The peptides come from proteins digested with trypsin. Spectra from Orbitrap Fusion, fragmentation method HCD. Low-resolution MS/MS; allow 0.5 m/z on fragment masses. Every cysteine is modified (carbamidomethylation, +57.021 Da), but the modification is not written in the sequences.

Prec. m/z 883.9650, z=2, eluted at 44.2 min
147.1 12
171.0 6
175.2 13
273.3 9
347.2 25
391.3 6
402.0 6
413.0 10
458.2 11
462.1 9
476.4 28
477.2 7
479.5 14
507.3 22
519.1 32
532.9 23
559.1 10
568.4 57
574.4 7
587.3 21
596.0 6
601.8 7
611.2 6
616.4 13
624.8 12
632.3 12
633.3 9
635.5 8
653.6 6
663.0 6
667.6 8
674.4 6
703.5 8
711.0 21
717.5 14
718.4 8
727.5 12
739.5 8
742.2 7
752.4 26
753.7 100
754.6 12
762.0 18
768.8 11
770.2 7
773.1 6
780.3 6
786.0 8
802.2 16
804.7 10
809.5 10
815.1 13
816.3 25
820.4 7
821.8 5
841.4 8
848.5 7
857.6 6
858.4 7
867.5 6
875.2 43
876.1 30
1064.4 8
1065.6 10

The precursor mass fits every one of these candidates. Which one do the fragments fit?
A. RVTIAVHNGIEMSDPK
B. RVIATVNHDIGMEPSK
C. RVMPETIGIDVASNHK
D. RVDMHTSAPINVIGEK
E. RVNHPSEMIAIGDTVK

E

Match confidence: high
Peak identities:
ion	m/z
y1	147.1
y3	347.2
y5	519.1
y6	632.3
y7	703.5
y8	816.3
b4	507.3
b7	820.4
b8++	476.4
b9	1064.4
b9++	532.9
b10++	568.4
b11++	624.8
b13++	711.0
b5-NH3	587.3
b6-NH3	674.4
prec-H2O++	875.2